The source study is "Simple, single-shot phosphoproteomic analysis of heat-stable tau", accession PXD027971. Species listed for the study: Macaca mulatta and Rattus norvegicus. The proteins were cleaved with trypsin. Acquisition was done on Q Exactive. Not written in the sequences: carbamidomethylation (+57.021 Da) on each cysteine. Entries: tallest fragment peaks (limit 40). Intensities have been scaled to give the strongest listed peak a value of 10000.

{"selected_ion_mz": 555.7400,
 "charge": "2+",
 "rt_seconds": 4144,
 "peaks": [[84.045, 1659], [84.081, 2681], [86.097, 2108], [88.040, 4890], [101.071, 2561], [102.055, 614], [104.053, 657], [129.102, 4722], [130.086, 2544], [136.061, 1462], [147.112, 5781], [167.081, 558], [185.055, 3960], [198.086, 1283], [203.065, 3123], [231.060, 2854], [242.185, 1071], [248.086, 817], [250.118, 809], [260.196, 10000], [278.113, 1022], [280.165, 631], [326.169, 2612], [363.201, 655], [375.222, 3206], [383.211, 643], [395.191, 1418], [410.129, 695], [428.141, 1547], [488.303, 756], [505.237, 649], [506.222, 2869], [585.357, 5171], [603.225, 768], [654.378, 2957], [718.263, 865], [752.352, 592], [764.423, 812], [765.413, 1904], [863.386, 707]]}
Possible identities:
1. DDQS(ph)PLDIK [0.99]
PTMs: phosphorylation on S4 | Molecular formula: C43H72N11O21P | Theoretical neutral mass: 1109.4642 Da | Cleavages seen: 7 of 8 | Order not fixed by the main ion series: none
Marked peaks: 84.045 (imm. Q-NH3) | 84.081 (imm. K-NH3) | 86.097 (imm. L/I) | 88.040 (a1) | 101.071 (imm. Q) | 129.102 (y1-H2O) | 130.086 (y1-NH3) | 147.112 (y1) | 203.065 (a2) | 231.060 (b2) | 242.185 (y2-H2O) | 260.196 (y2) | 326.169 (internal PLD) | 375.222 (y3) | 428.141 (b4-H3PO4) | 488.303 (y4) | 585.357 (y5) | 654.378 (y6-H3PO4) | 752.352 (y6) | 863.386 (y7-NH3)